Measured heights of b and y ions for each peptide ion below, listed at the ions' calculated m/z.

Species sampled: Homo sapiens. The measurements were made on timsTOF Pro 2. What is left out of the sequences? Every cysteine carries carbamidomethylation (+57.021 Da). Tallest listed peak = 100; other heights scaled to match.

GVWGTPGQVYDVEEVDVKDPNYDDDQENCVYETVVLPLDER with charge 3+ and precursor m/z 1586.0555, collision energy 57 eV
<pre>
mz = 175.119 | i = 34.5 | assignment = y1
mz = 304.162 | i = 26.6 | assignment = y2
mz = 315.166 | i = 43.2 | assignment = y5++
mz = 400.198 | i = 65.5 | assignment = b4
mz = 419.188 | i = 36.7 | assignment = y3
mz = 501.246 | i = 84.2 | assignment = b5
mz = 532.273 | i = 34.5 | assignment = y4
mz = 598.298 | i = 15.8 | assignment = b6
mz = 629.325 | i = 100.0 | assignment = y5
mz = 655.320 | i = 40.3 | assignment = b7
mz = 742.409 | i = 65.5 | assignment = y6
mz = 783.378 | i = 33.1 | assignment = b8
mz = 841.478 | i = 43.9 | assignment = y7
mz = 882.447 | i = 28.1 | assignment = b9
mz = 940.546 | i = 20.1 | assignment = y8
mz = 1041.594 | i = 33.1 | assignment = y9
mz = 1045.510 | i = 36.7 | assignment = b10
mz = 1160.537 | i = 18.0 | assignment = b11
mz = 1170.636 | i = 46.8 | assignment = y10
mz = 1293.569 | i = 14.4 | assignment = y21++
mz = 1333.700 | i = 30.9 | assignment = y11
mz = 1432.768 | i = 30.9 | assignment = y12
mz = 1463.656 | i = 34.5 | assignment = y24++
mz = 1513.190 | i = 44.6 | assignment = y25++
mz = 1592.799 | i = 56.1 | assignment = y13
mz = 1616.759 | i = 15.8 | assignment = b15
mz = 1620.238 | i = 45.3 | assignment = y27++
mz = 1706.842 | i = 7.2 | assignment = y14
mz = 1731.786 | i = 16.6 | assignment = b16
mz = 1749.281 | i = 15.8 | assignment = y29++
mz = 1798.815 | i = 38.8 | assignment = y30++
mz = 1835.884 | i = 9.4 | assignment = y15
mz = 1937.860 | i = 28.8 | assignment = y32++
mz = 1963.943 | i = 6.5 | assignment = y16
mz = 1987.394 | i = 17.3 | assignment = y33++
</pre>

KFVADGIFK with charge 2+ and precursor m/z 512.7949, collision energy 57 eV
<pre>
mz = 276.171 | i = 30.3 | assignment = b2
mz = 294.181 | i = 100.0 | assignment = y2
mz = 375.239 | i = 21.4 | assignment = b3
mz = 407.265 | i = 13.8 | assignment = y3
mz = 446.276 | i = 19.7 | assignment = b4
mz = 464.287 | i = 12.8 | assignment = y4
mz = 561.303 | i = 16.1 | assignment = b5
mz = 579.314 | i = 14.5 | assignment = y5
mz = 618.325 | i = 9.5 | assignment = b6
mz = 650.351 | i = 30.3 | assignment = y6
mz = 731.409 | i = 20.7 | assignment = b7
mz = 749.419 | i = 34.2 | assignment = y7
mz = 878.477 | i = 12.5 | assignment = b8
mz = 896.488 | i = 20.4 | assignment = y8
</pre>

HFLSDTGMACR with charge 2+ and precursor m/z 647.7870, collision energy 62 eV
<pre>
mz = 175.119 | i = 39.3 | assignment = y1
mz = 285.135 | i = 52.8 | assignment = b2
mz = 335.150 | i = 39.3 | assignment = y2
mz = 398.219 | i = 55.1 | assignment = b3
mz = 406.187 | i = 28.1 | assignment = y3
mz = 594.249 | i = 30.9 | assignment = y5
mz = 600.278 | i = 29.2 | assignment = b5
mz = 695.296 | i = 100.0 | assignment = y6
mz = 810.323 | i = 24.7 | assignment = y7
mz = 889.387 | i = 31.5 | assignment = b8
mz = 897.355 | i = 70.2 | assignment = y8
mz = 1010.439 | i = 55.1 | assignment = y9
mz = 1157.508 | i = 98.9 | assignment = y10
</pre>

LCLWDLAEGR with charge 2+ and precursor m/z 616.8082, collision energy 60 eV
<pre>
mz = 232.140 | i = 45.8 | assignment = y2
mz = 274.122 | i = 53.5 | assignment = b2
mz = 361.183 | i = 13.4 | assignment = y3
mz = 387.206 | i = 36.9 | assignment = b3
mz = 432.220 | i = 35.7 | assignment = y4
mz = 545.304 | i = 52.9 | assignment = y5
mz = 573.285 | i = 42.0 | assignment = b4
mz = 660.331 | i = 56.7 | assignment = y6
mz = 801.396 | i = 13.4 | assignment = b6
mz = 846.410 | i = 57.3 | assignment = y7
mz = 959.495 | i = 100.0 | assignment = y8
mz = 1119.525 | i = 14.6 | assignment = y9
</pre>